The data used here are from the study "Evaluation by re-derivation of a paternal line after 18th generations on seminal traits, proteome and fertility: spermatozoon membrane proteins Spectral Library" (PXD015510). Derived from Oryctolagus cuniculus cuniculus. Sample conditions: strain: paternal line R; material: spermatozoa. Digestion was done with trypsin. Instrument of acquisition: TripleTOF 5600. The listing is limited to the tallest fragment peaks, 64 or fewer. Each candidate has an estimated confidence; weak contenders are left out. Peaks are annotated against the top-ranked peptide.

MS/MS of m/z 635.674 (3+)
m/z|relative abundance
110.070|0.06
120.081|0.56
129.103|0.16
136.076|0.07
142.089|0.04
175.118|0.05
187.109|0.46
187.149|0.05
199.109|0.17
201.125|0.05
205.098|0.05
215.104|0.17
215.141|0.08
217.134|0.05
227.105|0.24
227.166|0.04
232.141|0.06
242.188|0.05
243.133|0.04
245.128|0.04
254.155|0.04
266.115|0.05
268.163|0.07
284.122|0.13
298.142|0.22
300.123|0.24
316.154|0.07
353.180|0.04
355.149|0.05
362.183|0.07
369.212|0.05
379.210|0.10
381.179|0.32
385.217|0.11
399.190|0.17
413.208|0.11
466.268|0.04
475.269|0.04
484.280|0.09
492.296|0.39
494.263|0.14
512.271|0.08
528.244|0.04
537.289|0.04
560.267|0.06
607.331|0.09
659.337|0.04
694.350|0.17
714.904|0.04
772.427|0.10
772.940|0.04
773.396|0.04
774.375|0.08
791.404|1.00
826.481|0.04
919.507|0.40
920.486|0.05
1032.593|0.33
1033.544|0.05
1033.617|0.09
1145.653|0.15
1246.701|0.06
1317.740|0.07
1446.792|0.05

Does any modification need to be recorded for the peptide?
Nope.

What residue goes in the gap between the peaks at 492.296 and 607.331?
They sit 115.035 apart, and that matches aspartate (D) (residue mass 115.027).

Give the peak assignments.
ion	m/z
y1	175.12
y2	232.14
y3	379.21
y4	492.30
y5	607.33
y6	694.35
y7	791.40
y8	919.51
y9	1032.59
y10	1145.65
y11	1246.70
y12	1317.74
y13	1446.79
y14 2+	772.43
b2	215.10
y3-NH3	362.18
y4-NH3	475.27
y7-H2O	773.40
y7-NH3	774.38
y13-H2O 2+	714.90
a2	187.11
internal PE-CO	199.11
internal FG	205.10
internal TI	215.14
internal FP-CO	217.13
internal PE	227.11
internal IK	242.19
internal FP	245.13
internal PEA	298.14
internal PEAT	399.19
internal PEATI	512.27
internal PSDIF	560.27
immonium F	120.08

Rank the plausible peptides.
1. DVFPEATIIKPSDIFGR (almost certain, 99%)

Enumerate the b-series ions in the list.
b2.

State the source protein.
NADH dehydrogenase [ubiquinone] 1 alpha subcomplex subunit 9, mitochondrial (NDUFA9, G1TM60), residues 193 to 209.